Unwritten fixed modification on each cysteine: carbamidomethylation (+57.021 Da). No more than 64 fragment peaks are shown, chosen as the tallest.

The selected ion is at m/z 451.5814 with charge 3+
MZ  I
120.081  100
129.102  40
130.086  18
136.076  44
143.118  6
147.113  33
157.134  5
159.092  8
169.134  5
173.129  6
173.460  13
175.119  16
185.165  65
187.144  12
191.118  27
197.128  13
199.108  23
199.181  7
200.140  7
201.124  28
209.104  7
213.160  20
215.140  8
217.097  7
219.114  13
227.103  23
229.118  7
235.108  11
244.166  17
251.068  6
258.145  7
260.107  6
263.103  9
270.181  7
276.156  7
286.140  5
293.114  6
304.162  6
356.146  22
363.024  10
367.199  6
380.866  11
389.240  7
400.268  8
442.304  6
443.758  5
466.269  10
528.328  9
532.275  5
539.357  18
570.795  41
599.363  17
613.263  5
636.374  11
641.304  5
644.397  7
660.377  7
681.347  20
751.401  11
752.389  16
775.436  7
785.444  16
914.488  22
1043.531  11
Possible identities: {"VLPEEWAQRPK": "99%"}
Mods: none; Formula: C62H97N17O17; Calculated monoisotopic mass: 1351.7248 Da; Precursor error: -1.8 ppm; Share of listed intensity explained: 38%; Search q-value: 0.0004; Measured neutral mass: 1351.722 Da; Order taken from the database: V1-L2
Peak labels:
129.102 y1-H2O+
130.086 y1-NH3+
147.113 y1+
159.092 Imm-W
185.165 a2+
213.160 b2+
244.166 y2+
356.146 internal-PEE
380.866 y9+++
400.268 y3+
528.328 y4+
570.795 y9++
599.363 y5+
613.263 internal-PEEWA
785.444 y6+
914.488 y7+
1043.531 y8+

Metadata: Digestion enzyme: trypsin. Spectra from Orbitrap Fusion, fragmentation method HCD.